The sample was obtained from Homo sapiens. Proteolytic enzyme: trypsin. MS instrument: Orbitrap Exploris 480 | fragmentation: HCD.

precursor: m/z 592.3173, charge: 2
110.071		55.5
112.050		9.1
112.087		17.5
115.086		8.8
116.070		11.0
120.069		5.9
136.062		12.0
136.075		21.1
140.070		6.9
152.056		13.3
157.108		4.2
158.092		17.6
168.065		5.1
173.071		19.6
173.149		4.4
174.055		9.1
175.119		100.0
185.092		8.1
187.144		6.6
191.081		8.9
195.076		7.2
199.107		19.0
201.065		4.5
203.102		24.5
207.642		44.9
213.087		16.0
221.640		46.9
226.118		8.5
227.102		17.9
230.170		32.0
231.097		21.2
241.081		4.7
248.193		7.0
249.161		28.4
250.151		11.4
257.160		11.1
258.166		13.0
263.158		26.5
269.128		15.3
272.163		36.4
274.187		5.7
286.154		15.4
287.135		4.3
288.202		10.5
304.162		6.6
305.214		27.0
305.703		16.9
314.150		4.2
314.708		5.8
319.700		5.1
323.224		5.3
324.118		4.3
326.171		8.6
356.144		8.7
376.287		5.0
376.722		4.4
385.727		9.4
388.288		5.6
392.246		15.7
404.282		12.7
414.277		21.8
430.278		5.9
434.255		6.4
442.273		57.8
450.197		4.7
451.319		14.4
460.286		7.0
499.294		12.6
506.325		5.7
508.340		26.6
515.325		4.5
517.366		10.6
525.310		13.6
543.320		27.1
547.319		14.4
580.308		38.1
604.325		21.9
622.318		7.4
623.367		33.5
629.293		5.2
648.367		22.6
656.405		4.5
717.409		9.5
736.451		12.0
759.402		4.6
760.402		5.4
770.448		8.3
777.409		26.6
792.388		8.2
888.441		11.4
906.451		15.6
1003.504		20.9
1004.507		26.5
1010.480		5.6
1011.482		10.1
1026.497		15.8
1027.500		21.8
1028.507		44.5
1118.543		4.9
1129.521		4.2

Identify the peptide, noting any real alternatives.
(tmtpro)-SPDLYER
Reliability: 0.90

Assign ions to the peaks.
175.119 [y1], 580.308 [y4], 305.214 [tag ion], 604.325 [b3], 136.075 [Y immonium], 158.092 [y1-NH3], 112.087 [R-NH3 immonium], 392.246 [b1], 286.154 [y2-H2O], 717.409 [b4], 792.388 [y6], 304.162 [y2], 450.197 [y3-NH3], 287.135 [y2-NH3], 157.108 [y1-H2O]
Likely also present: (tmtpro)-HTLNPEETSSVVR, charge 3, m/z 591.65; its peaks: 274.187 [y2], 460.286 [y4], 543.320 [b2], 547.319 [y5], 648.367 [y6], 656.405 [b3], 770.448 [b4], 777.409 [y7], 906.451 [y8], 1003.504 [y9]